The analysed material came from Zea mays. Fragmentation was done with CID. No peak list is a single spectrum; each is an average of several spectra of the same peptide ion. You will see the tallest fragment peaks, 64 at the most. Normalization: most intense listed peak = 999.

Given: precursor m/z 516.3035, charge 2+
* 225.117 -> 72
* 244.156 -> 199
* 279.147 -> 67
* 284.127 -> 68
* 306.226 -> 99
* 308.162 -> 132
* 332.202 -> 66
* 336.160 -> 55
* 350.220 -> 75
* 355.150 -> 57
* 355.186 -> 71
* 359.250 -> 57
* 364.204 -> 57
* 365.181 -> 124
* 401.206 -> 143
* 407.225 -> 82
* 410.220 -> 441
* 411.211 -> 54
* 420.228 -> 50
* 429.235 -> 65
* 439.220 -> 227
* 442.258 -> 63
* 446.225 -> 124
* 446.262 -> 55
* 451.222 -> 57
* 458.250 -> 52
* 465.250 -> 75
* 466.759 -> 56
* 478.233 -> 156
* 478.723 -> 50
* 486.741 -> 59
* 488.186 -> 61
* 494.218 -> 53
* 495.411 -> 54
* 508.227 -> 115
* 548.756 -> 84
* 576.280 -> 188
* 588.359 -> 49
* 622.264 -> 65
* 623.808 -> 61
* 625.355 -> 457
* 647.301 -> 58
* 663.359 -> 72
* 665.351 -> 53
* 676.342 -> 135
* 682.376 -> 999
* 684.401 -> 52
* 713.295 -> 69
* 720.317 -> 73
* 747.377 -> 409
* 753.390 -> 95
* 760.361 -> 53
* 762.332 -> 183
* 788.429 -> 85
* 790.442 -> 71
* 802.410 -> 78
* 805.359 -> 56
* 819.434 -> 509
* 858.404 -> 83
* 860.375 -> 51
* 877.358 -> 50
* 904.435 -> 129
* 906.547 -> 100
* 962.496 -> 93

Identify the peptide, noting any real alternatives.
VIHGPVGQPK, very strong

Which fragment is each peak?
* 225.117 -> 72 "?"
* 244.156 -> 199 "y2"
* 279.147 -> 67 "?"
* 284.127 -> 68 "?"
* 306.226 -> 99 "?"
* 308.162 -> 132 "internal IHG"
* 332.202 -> 66 "b3-H2O"
* 336.160 -> 55 "?"
* 350.220 -> 75 "b3"
* 355.150 -> 57 "?"
* 355.186 -> 71 "y3-NH3"
* 359.250 -> 57 "?"
* 364.204 -> 57 "?"
* 365.181 -> 124 "?"
* 401.206 -> 143 "?"
* 407.225 -> 82 "b4"
* 410.220 -> 441 "y8²⁺"
* 411.211 -> 54 "?"
* 420.228 -> 50 "?"
* 429.235 -> 65 "y4"
* 439.220 -> 227 "?"
* 442.258 -> 63 "?"
* 446.225 -> 124 "?"
* 446.262 -> 55 "?"
* 451.222 -> 57 "?"
* 458.250 -> 52 "y9-NH3²⁺"
* 465.250 -> 75 "?"
* 466.759 -> 56 "y9²⁺"
* 478.233 -> 156 "?"
* 478.723 -> 50 "?"
* 486.741 -> 59 "?"
* 488.186 -> 61 "?"
* 494.218 -> 53 "?"
* 495.411 -> 54 "?"
* 508.227 -> 115 "?"
* 548.756 -> 84 "?"
* 576.280 -> 188 "?"
* 588.359 -> 49 "?"
* 622.264 -> 65 "?"
* 623.808 -> 61 "?"
* 625.355 -> 457 "y6"
* 647.301 -> 58 "?"
* 663.359 -> 72 "?"
* 665.351 -> 53 "y7-NH3"
* 676.342 -> 135 "?"
* 682.376 -> 999 "y7"
* 684.401 -> 52 "?"
* 713.295 -> 69 "?"
* 720.317 -> 73 "?"
* 747.377 -> 409 "?"
* 753.390 -> 95 "?"
* 760.361 -> 53 "?"
* 762.332 -> 183 "?"
* 788.429 -> 85 "b8"
* 790.442 -> 71 "?"
* 802.410 -> 78 "y8-NH3"
* 805.359 -> 56 "?"
* 819.434 -> 509 "y8"
* 858.404 -> 83 "?"
* 860.375 -> 51 "?"
* 877.358 -> 50 "?"
* 904.435 -> 129 "?"
* 906.547 -> 100 "?"
* 962.496 -> 93 "?"

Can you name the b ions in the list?
b3, b4 and b8.

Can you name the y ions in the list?
y2, y4, y6, y7, y8 and y9.

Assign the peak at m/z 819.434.
The ion y8 gives the peak at m/z 819.434; it corresponds to the last 8 residues (HGPVGQPK), charge 1+.